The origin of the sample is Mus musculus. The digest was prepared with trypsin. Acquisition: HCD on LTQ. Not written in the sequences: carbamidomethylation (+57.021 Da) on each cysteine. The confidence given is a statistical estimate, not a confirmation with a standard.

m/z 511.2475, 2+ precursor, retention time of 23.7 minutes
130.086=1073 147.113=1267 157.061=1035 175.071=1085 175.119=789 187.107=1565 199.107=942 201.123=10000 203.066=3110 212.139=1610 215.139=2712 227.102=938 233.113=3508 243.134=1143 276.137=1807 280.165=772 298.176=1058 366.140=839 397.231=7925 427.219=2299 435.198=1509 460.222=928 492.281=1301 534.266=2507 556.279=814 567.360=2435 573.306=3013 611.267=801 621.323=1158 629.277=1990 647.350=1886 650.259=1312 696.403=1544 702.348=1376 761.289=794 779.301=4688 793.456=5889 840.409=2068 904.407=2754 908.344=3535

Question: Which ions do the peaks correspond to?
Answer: y2 +DV (233.113) | b2 +KM(+15.99) (276.137) | b4 +PS (460.222) | b5 +I (573.306) | b6 +E (702.348) | b8 +SD (904.407) | b2-CH4SO (212.139) | b5-NH3 (556.279) | b8-CH4SO (840.409)

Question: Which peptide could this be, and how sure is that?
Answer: KM(+15.99)PSIESDV
How sure: secure

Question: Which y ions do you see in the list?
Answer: y2.

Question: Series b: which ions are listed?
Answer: b2, b4, b5, b6 and b8.

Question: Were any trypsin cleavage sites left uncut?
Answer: The missed-cleavage count is 1, with no cut after K1.